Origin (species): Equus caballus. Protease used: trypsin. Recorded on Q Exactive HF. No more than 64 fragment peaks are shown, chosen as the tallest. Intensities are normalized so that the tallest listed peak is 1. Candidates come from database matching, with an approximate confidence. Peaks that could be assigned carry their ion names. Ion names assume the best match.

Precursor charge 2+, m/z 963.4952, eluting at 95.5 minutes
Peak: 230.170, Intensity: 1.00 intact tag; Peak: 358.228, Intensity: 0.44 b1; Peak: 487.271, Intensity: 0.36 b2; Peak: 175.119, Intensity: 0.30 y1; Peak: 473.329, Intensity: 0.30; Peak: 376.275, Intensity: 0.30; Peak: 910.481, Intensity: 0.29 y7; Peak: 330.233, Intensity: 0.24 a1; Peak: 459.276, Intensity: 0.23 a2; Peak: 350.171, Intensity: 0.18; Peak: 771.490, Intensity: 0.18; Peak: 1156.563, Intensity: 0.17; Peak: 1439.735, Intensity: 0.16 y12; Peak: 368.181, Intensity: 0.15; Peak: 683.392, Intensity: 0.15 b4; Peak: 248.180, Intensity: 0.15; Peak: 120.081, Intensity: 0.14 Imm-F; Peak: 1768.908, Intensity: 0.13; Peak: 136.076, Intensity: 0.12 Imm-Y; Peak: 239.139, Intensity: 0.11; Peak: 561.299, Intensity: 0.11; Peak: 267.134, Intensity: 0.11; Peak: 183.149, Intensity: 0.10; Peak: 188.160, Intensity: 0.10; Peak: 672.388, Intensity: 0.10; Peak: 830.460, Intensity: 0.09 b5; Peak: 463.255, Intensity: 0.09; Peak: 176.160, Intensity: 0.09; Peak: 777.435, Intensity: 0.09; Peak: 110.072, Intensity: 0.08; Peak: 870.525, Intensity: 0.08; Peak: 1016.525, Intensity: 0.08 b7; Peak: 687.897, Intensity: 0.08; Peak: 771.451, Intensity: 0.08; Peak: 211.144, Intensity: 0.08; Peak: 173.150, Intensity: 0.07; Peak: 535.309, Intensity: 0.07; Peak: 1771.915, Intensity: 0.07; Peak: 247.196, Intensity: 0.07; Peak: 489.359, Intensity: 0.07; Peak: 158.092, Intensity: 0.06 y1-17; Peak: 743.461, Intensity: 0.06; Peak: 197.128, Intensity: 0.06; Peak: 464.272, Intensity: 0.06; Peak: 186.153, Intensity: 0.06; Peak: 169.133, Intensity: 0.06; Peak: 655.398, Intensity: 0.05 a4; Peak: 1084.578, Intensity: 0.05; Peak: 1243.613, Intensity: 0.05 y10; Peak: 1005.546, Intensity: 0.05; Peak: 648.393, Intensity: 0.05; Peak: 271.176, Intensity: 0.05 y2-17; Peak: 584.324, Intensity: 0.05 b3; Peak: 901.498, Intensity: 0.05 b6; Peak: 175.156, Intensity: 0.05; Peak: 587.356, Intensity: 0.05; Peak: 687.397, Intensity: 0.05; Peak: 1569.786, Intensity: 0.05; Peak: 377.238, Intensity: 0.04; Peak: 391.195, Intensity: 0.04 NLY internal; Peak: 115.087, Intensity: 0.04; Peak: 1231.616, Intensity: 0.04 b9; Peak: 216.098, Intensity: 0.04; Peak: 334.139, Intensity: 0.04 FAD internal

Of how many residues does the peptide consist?
Its length is 14 residues.

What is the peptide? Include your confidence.
(+229.16)-QEPVFADTNLYMLR
Conf.: very strong
Alternative assignments: none in contention

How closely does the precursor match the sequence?
We calculate m/z 963.5033, so the error is -8.4 ppm.

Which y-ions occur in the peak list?
y1, y7, y10 and y12.